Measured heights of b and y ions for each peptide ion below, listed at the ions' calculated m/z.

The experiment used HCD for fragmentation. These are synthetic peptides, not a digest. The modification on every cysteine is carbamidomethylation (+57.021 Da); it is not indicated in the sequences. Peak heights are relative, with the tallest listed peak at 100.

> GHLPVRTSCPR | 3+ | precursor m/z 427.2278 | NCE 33
175.119 3 y(1)
195.088 61 b(2)
272.172 2 y(2)
308.172 10 b(3)
388.695 1 y(6)^2
432.202 1 y(3)
438.229 2 y(7)^2
486.756 100 y(8)^2
519.234 3 y(4)
543.298 77 y(9)^2
620.282 7 y(5)

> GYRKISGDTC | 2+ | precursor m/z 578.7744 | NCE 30
179.048 100 y(1)
221.092 2 b(2)
280.096 71 y(2)
353.206 2 b(6)^2
377.193 8 b(3)
381.716 7 b(7)^2
395.123 4 y(3)
439.230 41 b(8)^2
452.145 4 y(4)
468.732 4 y(8)^2
489.754 63 b(9)^2
505.288 11 b(4)
539.177 15 y(5)
550.264 3 y(9)^2
618.372 38 b(5)
652.261 2 y(6)
705.404 15 b(6)
762.426 16 b(7)
780.356 5 y(7)
877.453 86 b(8)
936.457 5 y(8)
978.500 36 b(9)

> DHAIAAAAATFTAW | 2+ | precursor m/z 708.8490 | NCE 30
205.097 100 y(1)
253.093 24 b(2)
276.134 55 y(2)
324.130 30 b(3)
325.666 4 b(7)^2
361.185 28 b(8)^2
377.182 10 y(3)
396.704 40 b(9)^2
437.214 26 b(4)
447.227 51 b(10)^2
508.251 25 b(5)
520.762 1 b(11)^2
524.250 4 y(4)
571.285 13 b(12)^2
579.289 36 b(6)
625.298 2 y(5)
650.326 52 b(7)
651.336 11 y(13)^2
721.363 72 b(8)
792.400 79 b(9)
893.448 32 b(10)
1040.516 4 b(11)
1141.564 5 b(12)
1212.601 4 b(13)

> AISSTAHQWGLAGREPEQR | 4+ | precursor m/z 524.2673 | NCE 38
175.119 43 y(1)
185.128 26 b(2)
303.178 44 y(2)
436.223 5 y(7)^2
471.741 3 y(8)^2
521.931 31 y(13)^3
522.599 14 b(15)^3
528.283 4 y(9)^2
529.273 40 y(4)
556.794 48 y(10)^2
579.292 4 y(15)^3
608.303 11 y(16)^3
637.314 20 y(17)^3
649.834 96 y(11)^2
658.315 15 y(5)
713.863 100 y(12)^2
782.392 69 y(13)^2
783.395 22 b(15)^2
817.911 30 y(14)^2
868.435 14 y(15)^2

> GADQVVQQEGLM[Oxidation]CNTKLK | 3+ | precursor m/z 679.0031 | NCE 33
129.066 28 b(2)
147.113 16 y(1)
244.093 100 b(3)
260.197 17 y(2)
372.151 19 b(4)
382.210 2 y(6)^2
388.292 9 y(3)
455.728 5 y(7)^2
471.220 12 b(5)
489.340 8 y(4)
512.270 3 y(8)^2
540.781 9 y(9)^2
570.288 4 b(6)
603.382 7 y(5)
605.302 6 y(10)^2
669.331 20 y(11)^2
698.347 3 b(7)
733.361 25 y(12)^2
763.413 20 y(6)
782.895 51 y(13)^2
826.405 1 b(8)
832.429 26 y(14)^2
896.458 4 y(15)^2
910.448 22 y(7)
953.972 3 y(16)^2
1023.533 5 y(8)
1080.554 31 y(9)
1209.597 21 y(10)
1337.655 16 y(11)
1465.714 6 y(12)
1564.782 2 y(13)

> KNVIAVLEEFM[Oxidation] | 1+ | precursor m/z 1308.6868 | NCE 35
166.053 16 y(1)
243.145 21 b(2)
313.122 28 y(2)
342.214 35 b(3)
442.164 4 y(3)
455.298 40 b(4)
526.335 69 b(5)
571.207 4 y(4)
625.403 100 b(6)
684.291 7 y(5)
738.487 51 b(7)
783.359 3 y(6)
854.396 6 y(7)
867.530 31 b(8)
996.572 36 b(9)
1143.641 15 b(10)